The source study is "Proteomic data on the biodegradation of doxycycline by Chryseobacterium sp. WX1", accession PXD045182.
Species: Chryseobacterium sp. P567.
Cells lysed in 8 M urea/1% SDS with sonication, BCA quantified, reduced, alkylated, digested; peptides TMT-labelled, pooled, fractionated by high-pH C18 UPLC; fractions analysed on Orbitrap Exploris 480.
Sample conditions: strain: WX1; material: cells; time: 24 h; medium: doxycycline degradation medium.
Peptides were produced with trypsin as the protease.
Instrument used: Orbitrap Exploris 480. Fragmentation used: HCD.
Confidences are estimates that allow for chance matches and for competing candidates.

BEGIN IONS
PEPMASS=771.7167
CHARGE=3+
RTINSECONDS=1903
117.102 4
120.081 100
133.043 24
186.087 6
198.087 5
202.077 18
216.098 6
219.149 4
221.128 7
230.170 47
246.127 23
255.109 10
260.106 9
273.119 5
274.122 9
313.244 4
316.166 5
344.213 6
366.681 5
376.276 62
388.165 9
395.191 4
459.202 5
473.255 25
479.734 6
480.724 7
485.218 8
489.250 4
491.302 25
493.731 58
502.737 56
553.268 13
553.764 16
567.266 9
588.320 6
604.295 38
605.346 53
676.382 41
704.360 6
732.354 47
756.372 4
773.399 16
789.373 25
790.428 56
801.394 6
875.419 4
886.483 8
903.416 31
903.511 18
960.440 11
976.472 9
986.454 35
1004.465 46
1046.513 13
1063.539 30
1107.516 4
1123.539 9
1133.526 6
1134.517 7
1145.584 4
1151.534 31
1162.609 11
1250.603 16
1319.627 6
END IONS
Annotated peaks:
mz,ion
376.276,y1 +K[TMT6plex]
491.302,y2 +D
605.346,y3 +N
676.382,y4 +A
790.428,y5 +N
903.511,y6 +L
1063.539,y7 +C[Carbamidomethyl]
1162.609,y8 +V
344.213,b1 +[TMT6plex]-N
473.255,b2 +E
604.295,b3 +M
732.354,b4 +Q
789.373,b5 +G
903.416,b6 +N
1004.465,b7 +T
1151.534,b8 +F
1250.603,b9 +V
588.320,y3-NH3
773.399,y5-NH3
886.483,y6-NH3
1046.513,y7-NH3
1145.584,y8-NH3
976.472,y15-H2O++
986.454,b7-H2O
1133.526,b8-H2O
1134.517,b8-NH3
704.360,a4
875.419,a6
1123.539,a8
186.087,int(QG)
198.087,int(NT-H2O)
216.098,int(NT)
246.127,int(C[Carbamidomethyl]L-CO)
255.109,int(GNT-H2O)
260.106,int(MQ)
273.119,int(GNT)
274.122,int(C[Carbamidomethyl]L)
388.165,int(C[Carbamidomethyl]LN)
459.202,int(C[Carbamidomethyl]LNA)
120.081,immonium F
133.043,immonium C(cam)
230.170,whole tag
Rank 1: [TMT6plex]-NEMQGNTFVC[Carbamidomethyl]LNANDK[TMT6plex]
Assignment confidence: 0.99
Not ruled out: n/a
Modified residues: a TMT 6/10/11-plex tag on the N-terminus, carbamidomethylation on C10 and a TMT 6/10/11-plex tag on K16
Calculated monoisotopic mass: 2312.1295 Da
Precursor mass error: -0.5 ppm
Intensity explained: 78%
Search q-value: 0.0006
Neutral mass: 2312.128 Da
Residues whose order the peaks leave open: none